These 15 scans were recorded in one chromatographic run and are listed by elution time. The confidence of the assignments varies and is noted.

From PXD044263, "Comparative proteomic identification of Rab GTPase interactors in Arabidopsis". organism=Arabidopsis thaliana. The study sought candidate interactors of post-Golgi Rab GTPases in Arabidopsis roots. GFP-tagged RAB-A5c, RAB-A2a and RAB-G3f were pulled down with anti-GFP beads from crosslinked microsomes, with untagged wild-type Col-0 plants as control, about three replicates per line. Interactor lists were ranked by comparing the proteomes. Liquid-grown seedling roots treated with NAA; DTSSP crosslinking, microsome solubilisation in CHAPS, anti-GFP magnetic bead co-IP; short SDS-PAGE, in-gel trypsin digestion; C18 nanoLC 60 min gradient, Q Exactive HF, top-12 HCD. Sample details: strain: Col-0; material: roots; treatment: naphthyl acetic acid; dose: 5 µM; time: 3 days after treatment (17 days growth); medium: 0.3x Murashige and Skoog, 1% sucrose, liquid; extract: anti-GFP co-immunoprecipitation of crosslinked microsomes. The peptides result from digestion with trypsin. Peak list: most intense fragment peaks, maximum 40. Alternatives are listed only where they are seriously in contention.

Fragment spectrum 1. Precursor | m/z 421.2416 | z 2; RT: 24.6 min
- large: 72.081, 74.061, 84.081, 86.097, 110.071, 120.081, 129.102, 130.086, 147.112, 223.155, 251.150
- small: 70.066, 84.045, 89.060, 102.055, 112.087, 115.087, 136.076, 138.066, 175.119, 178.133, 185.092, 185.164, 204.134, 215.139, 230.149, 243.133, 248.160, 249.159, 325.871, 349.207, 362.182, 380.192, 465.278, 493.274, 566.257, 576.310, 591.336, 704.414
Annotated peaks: y1 at 147.112; y2 at 248.160; y3 at 349.207; y5 at 591.336; y6 at 704.414; b2 at 251.150; b3 at 380.192; b4 at 493.274; y1-H2O at 129.102; y1-NH3 at 130.086; y2-H2O at 230.149; b3-H2O at 362.182; b5-H2O at 576.310; a2 at 223.155; a4 at 465.278; int(IT) at 215.139; int(LE) at 243.133; imm T at 74.061; imm E-H2O at 84.045; imm K-NH3 at 84.081; imm L/I at 86.097; imm E at 102.055; imm H at 110.071
Proposed peptide: HLEITTK
Posterior probability: 0.95
Bonds covered: 6 of 6
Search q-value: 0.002

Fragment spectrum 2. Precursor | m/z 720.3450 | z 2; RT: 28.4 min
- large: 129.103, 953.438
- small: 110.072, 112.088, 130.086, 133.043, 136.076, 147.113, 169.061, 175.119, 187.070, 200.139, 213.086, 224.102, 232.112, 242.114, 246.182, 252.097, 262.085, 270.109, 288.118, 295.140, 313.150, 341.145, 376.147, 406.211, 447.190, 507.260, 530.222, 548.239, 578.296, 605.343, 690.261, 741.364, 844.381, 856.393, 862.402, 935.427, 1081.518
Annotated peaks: y1 at 147.113; y2 at 246.182; y3 at 406.211; y4 at 507.260; y5 at 578.296; y6 at 741.364; y7 at 856.393; y8 at 953.438; y9 at 1081.518; b2 at 187.070; b3 at 288.118; b8 at 862.402; y1-H2O at 129.103; y1-NH3 at 130.086; y8-H2O at 935.427; b2-H2O at 169.061; b3-H2O at 270.109; b4-H2O at 341.145; b8-H2O at 844.381; int(AK) at 200.139; int(PD) at 213.086; int(TC(cam)) at 262.085; int(PDY) at 376.147; int(PDYA) at 447.190; imm C(cam) at 133.043; imm Y at 136.076
Proposed peptide: EGTAKPDYATC(cam)VK
Posterior probability: 0.99
Bonds covered: 11 of 12
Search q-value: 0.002

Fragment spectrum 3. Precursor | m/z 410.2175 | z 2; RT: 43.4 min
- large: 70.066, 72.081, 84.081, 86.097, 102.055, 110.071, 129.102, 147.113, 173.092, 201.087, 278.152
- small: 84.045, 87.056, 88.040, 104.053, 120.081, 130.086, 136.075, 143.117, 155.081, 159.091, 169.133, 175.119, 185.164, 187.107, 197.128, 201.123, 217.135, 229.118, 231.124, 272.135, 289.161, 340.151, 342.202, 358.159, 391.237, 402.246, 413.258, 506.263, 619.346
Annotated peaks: y1 at 147.113; y2 at 278.152; y3 at 391.237; y4 at 506.263; y5 at 619.346; b2 at 201.087; y1-H2O at 129.102; y1-NH3 at 130.086; a2 at 173.092; int(ID-CO) at 201.123; int(ID) at 229.118; int(EID-H2O) at 340.151; int(IDL) at 342.202; int(EID) at 358.159; imm E-H2O at 84.045; imm K-NH3 at 84.081; imm L/I at 86.097; imm D at 88.040; imm E at 102.055; imm M at 104.053
Proposed peptide: AEIDLMK
Posterior probability: 0.99
Bonds covered: 5 of 6
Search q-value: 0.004

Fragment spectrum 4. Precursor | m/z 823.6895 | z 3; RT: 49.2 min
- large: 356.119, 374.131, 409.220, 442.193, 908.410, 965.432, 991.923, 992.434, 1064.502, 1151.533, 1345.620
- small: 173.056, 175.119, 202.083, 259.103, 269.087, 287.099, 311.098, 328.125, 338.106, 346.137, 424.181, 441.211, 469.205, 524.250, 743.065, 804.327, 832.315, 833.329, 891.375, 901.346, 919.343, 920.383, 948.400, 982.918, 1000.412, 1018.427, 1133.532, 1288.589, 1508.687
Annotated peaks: y1 at 175.119; y3 at 409.220; y4 at 524.250; y8 at 908.410; y9 at 965.432; y10 at 1064.502; y11 at 1151.533; y12 at 1288.589; y13 at 1345.620; y14 at 1508.687; y20++ at 991.923; b2 at 173.056; b3 at 287.099; b4 at 374.131; y11-H2O at 1133.532; y20-H2O++ at 982.918; b3-H2O at 269.087; b4-H2O at 356.119; b5-H2O at 469.205; a3 at 259.103; a4 at 346.137; int(NS) at 202.083
Proposed peptide: N(deam)GNSISGGSGEYGHSVGPSAEDFSR
Posterior probability: 0.95
Bonds covered: 14 of 24
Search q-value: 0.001

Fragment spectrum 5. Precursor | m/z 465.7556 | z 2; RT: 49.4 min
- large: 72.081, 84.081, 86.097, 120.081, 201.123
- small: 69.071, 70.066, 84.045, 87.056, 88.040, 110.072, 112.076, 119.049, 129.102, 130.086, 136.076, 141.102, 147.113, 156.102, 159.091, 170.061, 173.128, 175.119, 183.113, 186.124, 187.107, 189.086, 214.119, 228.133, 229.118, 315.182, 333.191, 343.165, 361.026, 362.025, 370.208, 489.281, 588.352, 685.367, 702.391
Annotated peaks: y1 at 147.113; y2 at 333.191; y3 at 489.281; y4 at 588.352; y5 at 702.391; b2 at 229.118; b3 at 343.165; y1-H2O at 129.102; y1-NH3 at 130.086; y2-H2O at 315.182; y5-NH3 at 685.367; a1 at 88.040; a2 at 201.123; int(NV-CO) at 186.124; int(NV) at 214.119; int(IN) at 228.133; int(NVK(fo)) at 370.208; imm V at 72.081; imm K-NH3 at 84.081; imm L/I at 86.097; imm N at 87.056; imm W at 159.091
Proposed peptide: DINVK(fo)WK
Posterior probability: 0.90
Bonds covered: 5 of 6
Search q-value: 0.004

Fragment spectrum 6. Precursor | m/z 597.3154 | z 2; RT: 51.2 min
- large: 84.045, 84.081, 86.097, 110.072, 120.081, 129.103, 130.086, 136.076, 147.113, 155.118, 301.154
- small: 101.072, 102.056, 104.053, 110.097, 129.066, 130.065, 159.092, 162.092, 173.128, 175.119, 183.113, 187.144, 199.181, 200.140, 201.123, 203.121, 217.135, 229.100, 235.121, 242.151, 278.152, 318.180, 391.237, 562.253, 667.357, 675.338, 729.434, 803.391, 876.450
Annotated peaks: y1 at 147.113; y2 at 278.152; y3 at 391.237; y7 at 876.450; b2 at 318.180; b4 at 562.253; b5 at 675.338; b6 at 803.391; y1-H2O at 129.103; y1-NH3 at 130.086; b2-NH3 at 301.154; a1 at 162.092; int(IQ) at 242.151; imm E-H2O at 84.045; imm K-NH3 at 84.081; imm L/I at 86.097; imm Q at 101.072; imm E at 102.056; imm M at 104.053; imm Y at 136.076
Proposed peptide: (+26)-YKEDIQLMK
Posterior probability: 0.85
Bonds covered: 6 of 8
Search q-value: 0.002

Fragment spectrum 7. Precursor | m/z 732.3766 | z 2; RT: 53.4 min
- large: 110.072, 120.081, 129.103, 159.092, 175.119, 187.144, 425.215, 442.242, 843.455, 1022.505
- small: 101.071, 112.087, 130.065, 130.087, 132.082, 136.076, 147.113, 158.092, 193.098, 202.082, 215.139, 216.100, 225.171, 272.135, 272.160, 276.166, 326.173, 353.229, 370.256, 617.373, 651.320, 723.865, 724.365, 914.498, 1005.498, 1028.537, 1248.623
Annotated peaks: y1 at 175.119; y2 at 276.166; y7 at 843.455; y8 at 914.498; y9 at 1028.537; y11 at 1248.623; b2 at 215.139; b3 at 272.160; y1-NH3 at 158.092; a2 at 187.144; int(PEV) at 326.173; imm R-NH3 at 112.087; imm Y at 136.076
Proposed peptide: TIGYNAPEVIETR selected as M+1
Posterior probability: 0.90
Bonds covered: 7 of 12
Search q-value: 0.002

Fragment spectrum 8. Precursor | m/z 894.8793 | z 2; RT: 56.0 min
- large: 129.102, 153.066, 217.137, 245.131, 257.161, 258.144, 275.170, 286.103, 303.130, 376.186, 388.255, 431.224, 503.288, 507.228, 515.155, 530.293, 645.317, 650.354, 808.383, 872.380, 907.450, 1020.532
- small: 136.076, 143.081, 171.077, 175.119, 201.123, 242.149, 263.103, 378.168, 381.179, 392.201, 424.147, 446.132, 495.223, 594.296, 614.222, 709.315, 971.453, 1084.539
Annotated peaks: y3 at 381.179; y4 at 495.223; y5 at 594.296; y6 at 709.315; y7 at 872.380; y8 at 971.453; y9 at 1084.539; b2 at 171.077; b3 at 286.103; b4 at 446.132; y1-H2O at 129.102; y4-CH4SO at 431.224; y5-CH4SO at 530.293; y6-CH4SO at 645.317; y7-CH4SO at 808.383; y8-CH4SO at 907.450; y9-CH4SO at 1020.532; b2-H2O at 153.066; a2 at 143.081; imm Y at 136.076
Proposed peptide: (ac)-GADC(cam)C(cam)VLVYDVNSM(ox)K
Posterior probability: 0.85
Bonds covered: 10 of 14
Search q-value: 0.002

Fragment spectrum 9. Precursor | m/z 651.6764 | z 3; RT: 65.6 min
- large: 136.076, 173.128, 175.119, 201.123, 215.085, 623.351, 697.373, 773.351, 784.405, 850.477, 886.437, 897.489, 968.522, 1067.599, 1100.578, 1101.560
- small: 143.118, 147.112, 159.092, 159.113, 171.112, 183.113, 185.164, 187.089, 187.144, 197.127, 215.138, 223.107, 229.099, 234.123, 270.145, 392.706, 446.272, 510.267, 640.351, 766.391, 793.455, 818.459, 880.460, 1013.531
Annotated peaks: y1 at 175.119; y4 at 446.272; y6 at 640.351; y7 at 697.373; y8 at 784.405; y8++ at 392.706; y9 at 897.489; y10 at 968.522; y11 at 1067.599; b2 at 215.085; b7 at 773.351; b8 at 886.437; y8-H2O at 766.391; y9-NH3 at 880.460; a2 at 187.089; int(GL-CO) at 143.118; int(GL) at 171.112; int(LS-CO) at 173.128; int(LS-H2O) at 183.113; int(TL-CO) at 187.144; int(TL-H2O) at 197.127; int(LS) at 201.123; int(TL) at 215.138
Proposed peptide: (+26)-MGLSDKDIVALSGGHTLGR
Posterior probability: 0.85
Bonds covered: 10 of 18
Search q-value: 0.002

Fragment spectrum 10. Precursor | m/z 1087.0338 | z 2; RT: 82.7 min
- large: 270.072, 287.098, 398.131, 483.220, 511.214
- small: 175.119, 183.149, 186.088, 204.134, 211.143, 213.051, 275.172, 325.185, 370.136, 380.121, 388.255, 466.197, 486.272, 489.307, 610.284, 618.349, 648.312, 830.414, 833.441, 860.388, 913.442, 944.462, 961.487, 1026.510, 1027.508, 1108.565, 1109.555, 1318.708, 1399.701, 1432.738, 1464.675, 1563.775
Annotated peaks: y2 at 204.134; y3 at 275.172; y4 at 388.255; y5 at 489.307; y6 at 618.349; y8 at 833.441; y9 at 961.487; y10 at 1108.565; y12 at 1318.708; y13 at 1432.738; y14 at 1563.775; b2 at 213.051; b3 at 270.072; b4 at 398.131; b5 at 511.214; b6 at 610.284; y9-NH3 at 944.462; b4-H2O at 380.121; a4 at 370.136; a5 at 483.220; int(PL-CO) at 183.149; int(GQ) at 186.088; int(PL) at 211.143; int(NPL) at 325.185; int(PLFQ) at 486.272
Proposed peptide: DN(-nh3)GQIVMNPLFQSQETIAGK
Posterior probability: 0.70

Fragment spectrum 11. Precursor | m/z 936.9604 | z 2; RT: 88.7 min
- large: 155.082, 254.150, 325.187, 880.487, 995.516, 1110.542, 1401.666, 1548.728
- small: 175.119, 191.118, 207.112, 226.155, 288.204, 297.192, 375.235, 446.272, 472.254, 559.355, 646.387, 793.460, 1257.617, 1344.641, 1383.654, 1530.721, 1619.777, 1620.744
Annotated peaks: y1 at 175.119; y2 at 288.204; y3 at 375.235; y4 at 446.272; y5 at 559.355; y6 at 646.387; y7 at 793.460; y8 at 880.487; y9 at 995.516; y10 at 1110.542; y11 at 1257.617; y12 at 1344.641; y13 at 1401.666; y14 at 1548.728; y15 at 1619.777; b2 at 155.082; b3 at 254.150; b4 at 325.187; b5 at 472.254; y13-H2O at 1383.654; y14-H2O at 1530.721; a3 at 226.155; a4 at 297.192
Proposed peptide: (+26)-AGVAFGSFDDSFSLASLR
Posterior probability: 0.90
Bonds covered: 16 of 17
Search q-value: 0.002

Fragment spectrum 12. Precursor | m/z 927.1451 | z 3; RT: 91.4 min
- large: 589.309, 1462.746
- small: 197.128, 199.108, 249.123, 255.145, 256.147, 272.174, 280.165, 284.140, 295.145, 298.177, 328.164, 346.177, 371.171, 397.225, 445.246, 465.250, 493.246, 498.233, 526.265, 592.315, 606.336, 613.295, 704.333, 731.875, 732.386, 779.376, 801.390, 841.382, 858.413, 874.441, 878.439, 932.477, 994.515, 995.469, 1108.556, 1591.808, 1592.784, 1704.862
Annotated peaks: y2 at 272.174; y5 at 589.309; y6 at 704.333; y7 at 801.390; y8 at 858.413; y9 at 995.469; y9++ at 498.233; y10 at 1108.556; y14 at 1462.746; y14++ at 731.875; y16 at 1704.862; y18++ at 994.515; b2 at 197.128; b3 at 298.177; b4 at 445.246; b5 at 592.315; y2-NH3 at 255.145; y8-NH3 at 841.382; b3-H2O at 280.165; int(PT) at 199.108; int(TF) at 249.123; int(PW-CO) at 256.147; int(PW) at 284.140; int(FF) at 295.145; int(PTF-H2O) at 328.164; int(PTF) at 346.177; int(SPW) at 371.171; int(PWI) at 397.225; int(PTFF) at 493.246; int(PWIE) at 526.265
Proposed peptide: VPTFFISPWIEPGTVIHGPN(deam)GPYPR
Posterior probability: 0.50
Also possible: VPTFFISPWIEPGTVLHGPN(deam)GPYPR (0.50)
The I/L forms fit the peaks equally well.

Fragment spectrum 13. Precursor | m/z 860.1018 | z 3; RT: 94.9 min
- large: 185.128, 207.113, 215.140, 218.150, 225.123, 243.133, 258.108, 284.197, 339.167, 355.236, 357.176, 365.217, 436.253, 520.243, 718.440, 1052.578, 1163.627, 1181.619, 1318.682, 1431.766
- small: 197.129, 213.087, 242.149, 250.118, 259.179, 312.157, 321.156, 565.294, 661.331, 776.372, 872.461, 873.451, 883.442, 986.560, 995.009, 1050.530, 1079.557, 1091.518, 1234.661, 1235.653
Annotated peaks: y2 at 218.150; y3 at 365.217; y4 at 436.253; y5 at 565.294; y9 at 1052.578; y10 at 1181.619; y11 at 1318.682; y12 at 1431.766; b2 at 243.133; b3 at 357.176; b4 at 520.243; b2-H2O at 225.123; b3-H2O at 339.167; a2 at 215.140; int(PD) at 213.087; int(LQ) at 242.149; int(PDV) at 312.157
Proposed peptide: (ac)-LSNYAASSPDVLHEFLQVEAFAK
Posterior probability: 0.90
Bonds covered: 11 of 22
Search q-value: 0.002

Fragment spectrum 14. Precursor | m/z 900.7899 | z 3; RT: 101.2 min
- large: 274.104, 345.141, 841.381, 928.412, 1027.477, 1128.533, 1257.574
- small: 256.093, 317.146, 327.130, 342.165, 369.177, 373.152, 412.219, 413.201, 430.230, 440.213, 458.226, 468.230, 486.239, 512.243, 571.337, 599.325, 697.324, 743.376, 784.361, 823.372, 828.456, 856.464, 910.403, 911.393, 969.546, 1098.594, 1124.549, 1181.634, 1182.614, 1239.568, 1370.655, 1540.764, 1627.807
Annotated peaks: y4 at 512.243; y6 at 697.324; y7 at 784.361; y8 at 841.381; y9 at 928.412; y10 at 1027.477; y11 at 1128.533; y12 at 1257.574; y13 at 1370.655; y15 at 1540.764; y16 at 1627.807; b3 at 274.104; b4 at 345.141; b5 at 458.226; y8-H2O at 823.372; y9-H2O at 910.403; y9-NH3 at 911.393; y12-H2O at 1239.568; b3-H2O at 256.093; b4-H2O at 327.130; b5-H2O at 440.213; a4 at 317.146; a5 at 430.230
Proposed peptide: GTDALPGM(ox)SLLSGLLETVSGSGQSYSR selected as M+1
Posterior probability: 0.55
Also possible: GTDALP(ox)GMSLLSGLLETVSGSGQSYSR selected as M+1 (0.35)
The fragments leave the site open.

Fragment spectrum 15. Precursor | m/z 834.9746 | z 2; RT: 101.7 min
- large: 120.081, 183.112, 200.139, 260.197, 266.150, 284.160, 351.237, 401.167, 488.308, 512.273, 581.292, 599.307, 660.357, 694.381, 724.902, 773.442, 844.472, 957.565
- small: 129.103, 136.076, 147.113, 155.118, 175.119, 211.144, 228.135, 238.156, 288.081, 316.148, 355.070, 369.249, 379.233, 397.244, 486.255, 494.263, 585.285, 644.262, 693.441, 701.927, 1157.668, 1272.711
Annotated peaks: y1 at 147.113; y2 at 260.197; y4 at 488.308; y6 at 660.357; y7 at 773.442; y8 at 844.472; y9 at 957.565; y11 at 1157.668; y12 at 1272.711; b2 at 183.112; b3 at 284.160; b4 at 397.244; b5 at 512.273; b6 at 599.307; y1-H2O at 129.103; b3-H2O at 266.150; b4-H2O at 379.233; b5-H2O at 494.263; b6-H2O at 581.292; b7-H2O at 694.381; a2 at 155.118; a4 at 369.249; int(GDD) at 288.081; int(LDS) at 316.148; int(LGDD) at 401.167
Proposed peptide: (+26)-VGTLDSLLALGDDLLK
Posterior probability: 0.90
Bonds covered: 12 of 15
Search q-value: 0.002